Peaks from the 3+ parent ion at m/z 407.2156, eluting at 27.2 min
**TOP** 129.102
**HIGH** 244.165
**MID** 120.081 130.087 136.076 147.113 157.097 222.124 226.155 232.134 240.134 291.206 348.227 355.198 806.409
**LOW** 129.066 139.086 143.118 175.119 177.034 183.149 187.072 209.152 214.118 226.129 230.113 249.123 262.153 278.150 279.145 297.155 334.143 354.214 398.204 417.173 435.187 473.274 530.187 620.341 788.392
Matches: {"GVEKGEFTQPK": "99%"}
Mods: none
Chemical formula: C54H86N14O18
Backbone bonds with an ion: 6 of 10
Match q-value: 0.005
Peptide ends: one end was not made by the enzyme
Ions assigned:
m/z 120.081: imm. F
m/z 129.102: a2
m/z 130.087: y1-NH3
m/z 139.086: b2-H2O
m/z 147.113: y1
m/z 157.097: b2
m/z 187.072: int GE
m/z 226.155: y2-H2O
m/z 230.113: int TQ
m/z 244.165: y2
m/z 249.123: int FT
m/z 334.143: int GEF
m/z 354.214: y3-H2O
m/z 355.198: y3-NH3
m/z 435.187: int GEFT
m/z 473.274: y4
m/z 620.341: y5
m/z 788.392: y7-H2O
m/z 806.409: y7

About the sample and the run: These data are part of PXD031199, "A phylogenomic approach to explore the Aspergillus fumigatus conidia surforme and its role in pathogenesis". Sample details: material: conidial surface peptides (trypsin shaving); medium: potato dextrose agar. Proteins were digested with trypsin. Mass spectrometer used: Q Exactive HF.